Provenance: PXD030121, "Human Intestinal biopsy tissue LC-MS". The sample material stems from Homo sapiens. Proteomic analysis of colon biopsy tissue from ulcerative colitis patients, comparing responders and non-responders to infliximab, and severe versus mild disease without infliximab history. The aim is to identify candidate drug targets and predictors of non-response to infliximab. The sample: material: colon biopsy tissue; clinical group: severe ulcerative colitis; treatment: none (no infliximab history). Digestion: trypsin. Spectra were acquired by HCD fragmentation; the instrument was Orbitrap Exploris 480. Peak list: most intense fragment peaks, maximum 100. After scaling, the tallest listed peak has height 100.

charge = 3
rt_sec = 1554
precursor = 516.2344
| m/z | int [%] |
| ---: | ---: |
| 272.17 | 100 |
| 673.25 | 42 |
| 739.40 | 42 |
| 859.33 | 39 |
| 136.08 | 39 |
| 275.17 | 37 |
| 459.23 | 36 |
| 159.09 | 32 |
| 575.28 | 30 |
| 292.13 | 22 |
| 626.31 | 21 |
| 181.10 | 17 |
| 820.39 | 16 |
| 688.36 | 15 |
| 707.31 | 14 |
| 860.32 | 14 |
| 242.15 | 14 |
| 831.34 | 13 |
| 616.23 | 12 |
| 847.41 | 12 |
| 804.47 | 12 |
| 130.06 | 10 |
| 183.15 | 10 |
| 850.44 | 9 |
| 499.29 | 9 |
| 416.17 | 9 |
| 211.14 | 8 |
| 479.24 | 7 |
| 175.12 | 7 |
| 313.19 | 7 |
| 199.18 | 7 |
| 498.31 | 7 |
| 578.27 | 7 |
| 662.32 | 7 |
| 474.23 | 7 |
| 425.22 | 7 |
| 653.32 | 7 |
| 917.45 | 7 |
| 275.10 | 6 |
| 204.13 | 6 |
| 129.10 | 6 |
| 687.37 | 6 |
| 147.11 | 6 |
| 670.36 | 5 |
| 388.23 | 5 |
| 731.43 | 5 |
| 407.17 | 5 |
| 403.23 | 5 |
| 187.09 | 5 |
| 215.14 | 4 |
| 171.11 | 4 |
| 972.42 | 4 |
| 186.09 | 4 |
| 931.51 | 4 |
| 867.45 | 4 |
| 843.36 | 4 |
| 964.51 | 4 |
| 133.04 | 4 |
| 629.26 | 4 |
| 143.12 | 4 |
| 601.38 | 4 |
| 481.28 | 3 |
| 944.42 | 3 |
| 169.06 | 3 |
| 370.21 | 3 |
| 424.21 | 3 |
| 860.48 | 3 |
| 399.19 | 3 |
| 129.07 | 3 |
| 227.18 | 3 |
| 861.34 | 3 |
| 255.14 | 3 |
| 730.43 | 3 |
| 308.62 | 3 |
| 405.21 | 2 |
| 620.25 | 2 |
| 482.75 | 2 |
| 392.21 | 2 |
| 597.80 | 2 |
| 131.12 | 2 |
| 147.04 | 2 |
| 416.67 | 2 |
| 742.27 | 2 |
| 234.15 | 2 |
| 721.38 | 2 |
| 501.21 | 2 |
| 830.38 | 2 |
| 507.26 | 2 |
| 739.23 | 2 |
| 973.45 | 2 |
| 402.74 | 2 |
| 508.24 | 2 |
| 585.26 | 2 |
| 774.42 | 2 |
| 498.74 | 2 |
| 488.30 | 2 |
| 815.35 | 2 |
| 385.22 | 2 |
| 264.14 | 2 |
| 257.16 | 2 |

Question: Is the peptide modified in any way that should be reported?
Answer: Modifications to report: none.

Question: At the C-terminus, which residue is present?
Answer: Arginine, written R.

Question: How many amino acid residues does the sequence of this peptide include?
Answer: A total of 13 residues.

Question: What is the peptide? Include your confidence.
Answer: DRDNDGWLTSDPR
Confidence in the match: 99%

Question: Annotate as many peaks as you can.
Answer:
175.12: y1
272.17: y2
474.23: y4
575.28: y5
688.36: y6
501.21: b4
616.23: b5
308.62: b5++
673.25: b6
859.33: b7
972.42: b8
255.14: y2-NH3
670.36: y6-H2O
629.26: b11-H2O++
831.34: a7
944.42: a8
159.09: immonium W

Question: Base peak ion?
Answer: The ion observed at m/z 272.17 is y2. It represents the last 2 residues (PR), charge 1+.

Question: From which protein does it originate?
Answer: Fibrinogen beta chain (FGB, P02675), residues 409 to 421.

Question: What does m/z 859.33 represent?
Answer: The m/z 859.33 peak is b7, meaning the first 7 residues (DRDNDGW), charge 1+.

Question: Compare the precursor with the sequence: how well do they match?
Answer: Theoretical m/z 516.2342; mass error +0.4 ppm.